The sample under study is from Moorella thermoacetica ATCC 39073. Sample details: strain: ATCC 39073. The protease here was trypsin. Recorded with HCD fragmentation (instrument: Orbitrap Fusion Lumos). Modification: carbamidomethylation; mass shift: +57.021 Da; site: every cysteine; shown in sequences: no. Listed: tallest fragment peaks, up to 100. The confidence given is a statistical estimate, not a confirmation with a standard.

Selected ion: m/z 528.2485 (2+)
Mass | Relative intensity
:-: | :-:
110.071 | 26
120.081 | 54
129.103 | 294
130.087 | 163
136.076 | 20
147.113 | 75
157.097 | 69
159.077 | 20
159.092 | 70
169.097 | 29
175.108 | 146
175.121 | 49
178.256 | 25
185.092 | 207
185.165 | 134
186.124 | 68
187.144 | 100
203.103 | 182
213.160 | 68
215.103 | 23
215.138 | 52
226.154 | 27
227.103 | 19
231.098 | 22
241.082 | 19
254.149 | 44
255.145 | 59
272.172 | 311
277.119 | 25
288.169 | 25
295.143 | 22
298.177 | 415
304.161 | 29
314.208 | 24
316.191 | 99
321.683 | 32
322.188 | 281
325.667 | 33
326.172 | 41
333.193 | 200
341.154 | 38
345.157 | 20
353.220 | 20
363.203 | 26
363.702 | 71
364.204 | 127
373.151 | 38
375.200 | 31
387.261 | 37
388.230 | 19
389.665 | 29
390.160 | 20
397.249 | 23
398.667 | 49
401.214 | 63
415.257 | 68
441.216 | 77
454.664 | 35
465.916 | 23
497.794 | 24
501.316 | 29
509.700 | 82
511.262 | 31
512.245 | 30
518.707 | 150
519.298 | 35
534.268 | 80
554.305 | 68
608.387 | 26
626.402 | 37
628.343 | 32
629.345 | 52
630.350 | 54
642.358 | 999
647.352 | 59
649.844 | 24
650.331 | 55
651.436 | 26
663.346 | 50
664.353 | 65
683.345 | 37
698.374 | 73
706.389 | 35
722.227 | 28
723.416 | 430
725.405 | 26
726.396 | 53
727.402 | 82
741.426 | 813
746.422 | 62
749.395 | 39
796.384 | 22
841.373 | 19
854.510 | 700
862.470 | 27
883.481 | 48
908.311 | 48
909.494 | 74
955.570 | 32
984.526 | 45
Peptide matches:
  [Gln->pyro-Glu]-QNFEIHER - good
Mods: cyclisation to pyroglutamate on the N-terminus
Chemical formula: C46H66N14O15
Theoretical neutral mass: 1054.4832 Da
Precursor mass error: -0.7 ppm
Matched intensity: 4%
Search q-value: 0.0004
Observed mass: 1054.482 Da
Order not shown by the fragments: Q1-F3
Marked peaks: 110.071 = imm(H), 120.081 = imm(F), 175.121 = y1+, 304.161 = y2+, 345.157 = a3+, 373.151 = b3+, 441.216 = y3+, 554.305 = y4+, 683.345 = y5+
Probably mixed in: GKPGGTVTHVIPDFR/3 at m/z 527.62, with 186.124 = b2+, 322.188 = y2+, 534.268 = y4+, 647.352 = y5+, 746.422 = y6+, 883.481 = y7+, 984.526 = y8+